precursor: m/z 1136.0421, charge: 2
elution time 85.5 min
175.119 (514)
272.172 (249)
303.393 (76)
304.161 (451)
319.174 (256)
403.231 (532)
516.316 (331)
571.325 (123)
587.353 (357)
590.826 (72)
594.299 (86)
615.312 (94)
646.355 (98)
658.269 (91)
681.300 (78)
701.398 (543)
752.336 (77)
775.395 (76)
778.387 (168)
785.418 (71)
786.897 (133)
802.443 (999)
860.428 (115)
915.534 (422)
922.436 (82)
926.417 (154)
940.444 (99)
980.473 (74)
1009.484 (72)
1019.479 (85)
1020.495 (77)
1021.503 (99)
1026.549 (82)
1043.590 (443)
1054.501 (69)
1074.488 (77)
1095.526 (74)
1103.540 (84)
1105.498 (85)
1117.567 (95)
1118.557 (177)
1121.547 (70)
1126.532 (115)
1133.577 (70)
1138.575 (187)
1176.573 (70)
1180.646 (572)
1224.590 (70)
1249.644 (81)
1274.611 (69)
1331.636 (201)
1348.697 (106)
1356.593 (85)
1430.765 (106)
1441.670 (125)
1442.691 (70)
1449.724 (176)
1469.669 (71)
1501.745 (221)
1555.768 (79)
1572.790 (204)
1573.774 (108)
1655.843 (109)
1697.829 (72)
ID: YATDTFAGLC[+47.9847]HQLTNALVER, probability 0.90
Calculated mass: 2270.0637 Da
Precursor mass error: +2.6 ppm
Share of listed intensity explained: 62%
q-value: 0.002
Protein match: COP9 signalosome complex subunit 3 (COPS3, Q9UNS2)
Position in protein: 95-114
Measured neutral mass: 2270.070 Da
Marked peaks:
175.12  y1
304.16  y2
403.23  y3
516.32  y4
587.35  y5
590.83  y10^2
701.40  y6
778.39  y14-NH3^2
785.42  y7-NH3
786.90  y14^2
802.44  y7
860.43  y15^2
915.53  y8
922.44  b9-H2O
926.42  b17-NH3^2
940.44  b9
1043.59  y9
1054.50  y19^2
1180.65  y10
1331.64  y11
1501.75  y13
1555.77  y14-NH3
1572.79  y14

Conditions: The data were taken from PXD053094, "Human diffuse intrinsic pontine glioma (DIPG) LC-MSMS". The sample was sourced from Homo sapiens. Conditions of this sample: material: anti-Flag immunoprecipitate from whole-cell lysate; extract: Flag affinity pull-down, SDS-PAGE gel bands. The digestion used trypsin. The peptide ions were fragmented by HCD; the mass spectrometer was Q Exactive HF.